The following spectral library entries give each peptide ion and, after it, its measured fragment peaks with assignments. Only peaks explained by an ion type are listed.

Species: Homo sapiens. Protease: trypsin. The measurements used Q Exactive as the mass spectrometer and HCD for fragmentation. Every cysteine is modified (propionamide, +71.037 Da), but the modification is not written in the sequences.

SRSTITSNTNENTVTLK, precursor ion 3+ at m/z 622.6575
129.102=44 y1-H2O
130.086=37 y1-NH3
147.113=50 y1
187.145=11 int(TI-CO)
198.087=15 int(NT-H2O)
201.124=18 int(TV)
215.139=13 int(TI)
216.098=20 int(NT)
260.197=21 y2
323.680=13 b6(2+)
361.245=92 y3
432.221=42 b4
460.314=18 y4
474.742=34 b9(2+)
501.273=12 y9-H2O(2+)
545.304=92 b5
561.362=17 y5
646.353=80 b6
675.408=58 y6
705.389=12 a7
733.381=68 b7
804.446=70 y7
847.425=69 b8
918.490=100 y8
1002.519=14 y9-NH3
1019.535=14 y9
Conf.: 99%